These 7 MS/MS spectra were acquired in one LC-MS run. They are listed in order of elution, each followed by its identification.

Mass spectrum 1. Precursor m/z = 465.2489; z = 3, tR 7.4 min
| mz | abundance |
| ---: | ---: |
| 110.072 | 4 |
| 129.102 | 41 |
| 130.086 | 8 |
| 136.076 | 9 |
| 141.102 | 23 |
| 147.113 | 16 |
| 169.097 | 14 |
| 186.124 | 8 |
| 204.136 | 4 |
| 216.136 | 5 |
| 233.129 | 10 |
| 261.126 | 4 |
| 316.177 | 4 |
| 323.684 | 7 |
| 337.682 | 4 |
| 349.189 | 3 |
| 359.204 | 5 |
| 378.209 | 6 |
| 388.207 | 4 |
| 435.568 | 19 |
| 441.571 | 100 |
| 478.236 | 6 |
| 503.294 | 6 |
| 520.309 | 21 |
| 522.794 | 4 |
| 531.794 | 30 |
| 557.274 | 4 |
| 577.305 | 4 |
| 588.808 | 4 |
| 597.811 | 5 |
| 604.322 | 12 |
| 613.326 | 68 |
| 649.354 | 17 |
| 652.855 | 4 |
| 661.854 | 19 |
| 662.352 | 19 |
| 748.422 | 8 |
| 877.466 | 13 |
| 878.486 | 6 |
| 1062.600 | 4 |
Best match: APYGKEVEGTSKK
Conf.: secure
Observed mass: 1392.725 Da
Assignments: {"y1-H2O": 129.102, "y1-NH3": 130.086, "immonium Y": 136.076, "a2": 141.102, "y1": 147.113, "b2": 169.097, "internal-GK": 186.124, "internal-SK": 216.136, "internal-PY-CO": 233.129, "internal-PY": 261.126, "y6-H2O++": 316.177, "internal-YGK": 349.189, "y12+++": 441.571, "y5": 520.309, "y10-H2O++": 522.794, "y10++": 531.794, "y11-H2O++": 604.322, "y11++": 613.326, "y6": 649.354, "y12++": 661.854, "y12++ M+1": 662.352, "y7": 748.422, "y8": 877.466}

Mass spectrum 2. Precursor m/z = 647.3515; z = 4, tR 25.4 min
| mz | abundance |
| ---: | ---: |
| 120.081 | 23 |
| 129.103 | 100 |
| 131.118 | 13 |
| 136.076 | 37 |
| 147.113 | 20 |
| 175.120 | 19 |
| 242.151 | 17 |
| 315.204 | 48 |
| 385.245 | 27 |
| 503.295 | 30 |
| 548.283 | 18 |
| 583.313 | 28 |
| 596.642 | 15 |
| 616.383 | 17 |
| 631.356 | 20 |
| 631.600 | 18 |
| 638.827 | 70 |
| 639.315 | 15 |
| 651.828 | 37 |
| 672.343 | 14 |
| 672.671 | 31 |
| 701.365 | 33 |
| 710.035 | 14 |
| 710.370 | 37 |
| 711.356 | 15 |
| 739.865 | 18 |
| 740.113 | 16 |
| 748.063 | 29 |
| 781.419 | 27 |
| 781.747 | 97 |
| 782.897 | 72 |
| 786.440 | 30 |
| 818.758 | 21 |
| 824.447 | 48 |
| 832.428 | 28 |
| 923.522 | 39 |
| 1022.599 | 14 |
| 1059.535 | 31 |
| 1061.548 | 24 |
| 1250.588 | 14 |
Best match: INLKPEEVVYVGDRADKDMVPAK
Conf.: probable
Observed mass: 2585.377 Da
Assignments: {"y1-H2O": 129.103, "immonium Y": 136.076, "y1": 147.113, "y3": 315.204, "y12++": 651.828, "y13++": 701.365, "y14++": 782.897, "b7": 824.447, "y15++": 832.428, "b8": 923.522, "b9": 1022.599, "y19++": 1059.535}

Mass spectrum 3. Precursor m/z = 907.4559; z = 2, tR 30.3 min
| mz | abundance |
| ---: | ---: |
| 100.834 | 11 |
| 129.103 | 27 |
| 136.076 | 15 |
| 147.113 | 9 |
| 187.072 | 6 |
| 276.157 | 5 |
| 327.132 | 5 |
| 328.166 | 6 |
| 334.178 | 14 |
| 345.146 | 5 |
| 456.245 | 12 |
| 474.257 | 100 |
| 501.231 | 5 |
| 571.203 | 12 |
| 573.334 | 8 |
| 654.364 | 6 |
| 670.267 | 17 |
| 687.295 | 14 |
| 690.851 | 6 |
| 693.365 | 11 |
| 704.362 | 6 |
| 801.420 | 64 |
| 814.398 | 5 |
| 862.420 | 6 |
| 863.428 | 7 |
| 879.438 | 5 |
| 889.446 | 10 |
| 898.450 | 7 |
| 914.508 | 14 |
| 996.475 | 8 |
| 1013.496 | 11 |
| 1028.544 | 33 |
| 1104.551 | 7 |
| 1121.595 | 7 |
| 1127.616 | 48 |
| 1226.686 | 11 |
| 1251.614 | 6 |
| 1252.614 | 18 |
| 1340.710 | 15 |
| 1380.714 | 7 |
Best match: GESAENVVNLPMVPTEK
Conf.: secure
Observed mass: 1812.897 Da
Assignments: {"y1-H2O": 129.103, "y1": 147.113, "b2": 187.072, "y2": 276.157, "b4-H2O": 327.132, "b4": 345.146, "y4-H2O": 456.245, "y4": 474.257, "b6-NH3": 571.203, "y5": 573.334, "b7-NH3": 670.267, "b7": 687.295, "y6": 704.362, "y7": 801.420, "precursor-H2O++": 898.450, "y8": 914.508, "b10-NH3": 996.475, "b10": 1013.496, "y9": 1028.544, "y10": 1127.616, "y11": 1226.686}
Apparently also in the isolation window: AVYVKFEISQELEEK/2 at m/z 906.47, with b3 334.178, y7 862.420, y9 1104.551, y10 1251.614

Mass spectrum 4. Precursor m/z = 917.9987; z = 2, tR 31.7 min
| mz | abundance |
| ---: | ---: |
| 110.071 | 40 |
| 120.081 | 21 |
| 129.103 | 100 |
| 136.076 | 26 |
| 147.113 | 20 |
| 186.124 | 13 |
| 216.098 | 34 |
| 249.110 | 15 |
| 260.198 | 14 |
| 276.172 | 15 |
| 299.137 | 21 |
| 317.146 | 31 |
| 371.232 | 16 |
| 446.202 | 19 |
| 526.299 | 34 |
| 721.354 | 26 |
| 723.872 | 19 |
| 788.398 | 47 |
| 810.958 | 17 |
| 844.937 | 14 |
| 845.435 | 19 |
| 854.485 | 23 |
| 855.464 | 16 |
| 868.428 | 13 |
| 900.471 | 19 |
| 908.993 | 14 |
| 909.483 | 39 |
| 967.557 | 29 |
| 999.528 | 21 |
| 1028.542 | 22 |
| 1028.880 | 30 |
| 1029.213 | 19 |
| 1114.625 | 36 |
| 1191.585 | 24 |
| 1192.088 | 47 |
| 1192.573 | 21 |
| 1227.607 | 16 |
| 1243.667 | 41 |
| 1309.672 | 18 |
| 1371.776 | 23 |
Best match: TNTFKEFLTNIHEIK
Conf.: probable
Observed mass: 1833.983 Da
Assignments: {"immonium H": 110.071, "immonium F": 120.081, "y1-H2O": 129.103, "y1": 147.113, "b2": 216.098, "y2": 260.198, "internal-FK": 276.172, "b3-H2O": 299.137, "b3": 317.146, "y3-H2O": 371.232, "b4-H2O": 446.202, "y4": 526.299, "b6": 721.354, "b12++": 723.872, "b13++": 788.398, "b14++": 844.937, "b14++ M+1": 845.435, "y7": 854.485, "b7": 868.428, "precursor-H2O++": 908.993, "precursor-NH3++": 909.483, "y8": 967.557, "y9": 1114.625, "y10": 1243.667, "b11": 1309.672, "y11": 1371.776}

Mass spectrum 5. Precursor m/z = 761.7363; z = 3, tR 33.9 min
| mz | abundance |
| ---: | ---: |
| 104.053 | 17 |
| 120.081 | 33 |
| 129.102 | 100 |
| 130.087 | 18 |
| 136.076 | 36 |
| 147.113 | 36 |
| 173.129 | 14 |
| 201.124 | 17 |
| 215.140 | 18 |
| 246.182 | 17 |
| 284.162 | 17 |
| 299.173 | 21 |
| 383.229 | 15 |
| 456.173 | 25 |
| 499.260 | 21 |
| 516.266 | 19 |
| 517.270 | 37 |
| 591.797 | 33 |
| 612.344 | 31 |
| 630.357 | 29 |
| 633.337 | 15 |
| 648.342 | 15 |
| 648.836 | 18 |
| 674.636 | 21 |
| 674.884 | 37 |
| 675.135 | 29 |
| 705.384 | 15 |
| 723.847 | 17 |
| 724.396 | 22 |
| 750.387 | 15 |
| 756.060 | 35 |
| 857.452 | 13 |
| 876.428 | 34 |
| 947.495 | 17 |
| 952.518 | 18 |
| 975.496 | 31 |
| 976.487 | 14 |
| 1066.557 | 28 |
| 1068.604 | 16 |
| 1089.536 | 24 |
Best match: RISEFENVNKNDIFSLMVK
Conf.: secure
Observed mass: 2282.187 Da
Assignments: {"immonium M": 104.053, "immonium F": 120.081, "y1-H2O": 129.102, "y1-NH3": 130.087, "y1": 147.113, "y2": 246.182, "b5": 633.337, "b12++": 723.847, "y6": 724.396, "precursor-NH3+++": 756.060, "b7": 876.428, "a8": 947.495, "y8": 952.518, "b8": 975.496, "y9": 1066.557, "b9": 1089.536}

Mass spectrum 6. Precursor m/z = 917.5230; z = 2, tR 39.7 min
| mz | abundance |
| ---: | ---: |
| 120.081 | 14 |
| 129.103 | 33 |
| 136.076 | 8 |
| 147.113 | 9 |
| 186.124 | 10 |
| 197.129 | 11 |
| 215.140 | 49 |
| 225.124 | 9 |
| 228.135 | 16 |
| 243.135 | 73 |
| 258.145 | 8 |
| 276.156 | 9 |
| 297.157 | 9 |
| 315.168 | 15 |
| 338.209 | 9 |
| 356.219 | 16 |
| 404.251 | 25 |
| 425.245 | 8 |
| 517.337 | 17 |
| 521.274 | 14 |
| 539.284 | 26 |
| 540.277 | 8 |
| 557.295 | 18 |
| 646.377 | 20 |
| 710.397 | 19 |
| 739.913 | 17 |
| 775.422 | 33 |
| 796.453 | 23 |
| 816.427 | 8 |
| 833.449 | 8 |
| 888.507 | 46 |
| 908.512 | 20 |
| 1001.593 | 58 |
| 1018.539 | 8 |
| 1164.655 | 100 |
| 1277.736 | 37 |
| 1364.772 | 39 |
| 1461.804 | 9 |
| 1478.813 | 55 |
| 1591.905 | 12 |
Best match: ELINSLYLLEEIKEK
Conf.: secure
Observed mass: 1833.031 Da
Assignments: {"y1-H2O": 129.103, "immonium Y": 136.076, "y1": 147.113, "a2": 215.140, "b2-H2O": 225.124, "internal-IN": 228.135, "b2": 243.135, "y2-H2O": 258.145, "y2": 276.156, "internal-INS-H2O": 297.157, "internal-INS": 315.168, "b3-H2O": 338.209, "b3": 356.219, "y3": 404.251, "y4": 517.337, "b5-H2O": 539.284, "b5": 557.295, "y5": 646.377, "y12++": 739.913, "y6": 775.422, "y13++": 796.453, "b7": 833.449, "y7": 888.507, "precursor-H2O++": 908.512, "y8": 1001.593, "y9": 1164.655, "y10": 1277.736, "y11": 1364.772, "y12": 1478.813, "y13": 1591.905}

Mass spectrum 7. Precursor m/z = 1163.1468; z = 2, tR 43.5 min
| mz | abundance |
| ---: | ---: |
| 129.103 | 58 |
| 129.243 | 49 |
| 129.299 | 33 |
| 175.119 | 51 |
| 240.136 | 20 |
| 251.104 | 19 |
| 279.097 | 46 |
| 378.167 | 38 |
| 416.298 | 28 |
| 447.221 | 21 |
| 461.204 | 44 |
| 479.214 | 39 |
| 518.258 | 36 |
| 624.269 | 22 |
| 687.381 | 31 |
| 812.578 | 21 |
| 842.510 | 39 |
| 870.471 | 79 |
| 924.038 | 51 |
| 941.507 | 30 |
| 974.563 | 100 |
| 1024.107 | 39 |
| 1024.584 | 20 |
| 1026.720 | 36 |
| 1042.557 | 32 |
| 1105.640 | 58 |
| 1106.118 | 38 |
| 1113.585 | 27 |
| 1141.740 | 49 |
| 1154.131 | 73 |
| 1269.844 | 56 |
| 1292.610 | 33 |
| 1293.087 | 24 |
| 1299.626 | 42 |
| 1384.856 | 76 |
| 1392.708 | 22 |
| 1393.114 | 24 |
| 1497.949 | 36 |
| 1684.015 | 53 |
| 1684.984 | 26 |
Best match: DYVTYGEIDKDTLVALILKR
Conf.: secure
Observed mass: 2324.279 Da
Assignments: {"y1": 175.119, "a2": 251.104, "b2": 279.097, "b3": 378.167, "y3": 416.298, "b4-H2O": 461.204, "b4": 479.214, "b5-H2O": 624.269, "y7": 812.578, "y15++": 842.510, "y16++": 924.038, "y17++": 974.563, "y18++": 1024.107, "y9": 1026.720, "y19++": 1105.640, "y10": 1141.740, "precursor-H2O++": 1154.131, "y11": 1269.844, "y12": 1384.856, "y13": 1497.949, "y15": 1684.015}

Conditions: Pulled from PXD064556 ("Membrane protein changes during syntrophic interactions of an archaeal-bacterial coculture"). Species in the dataset: Nitratidesulfovibrio vulgaris str. Hildenborough and Methanococcus maripaludis S2. Sample conditions: treatment: monoculture; material: whole cells; medium: CCMA medium, anaerobic, 37 °C; time: stationary phase. Proteolytic enzyme: trypsin. The spectra come from Orbitrap Exploris 480, and fragmentation was by HCD.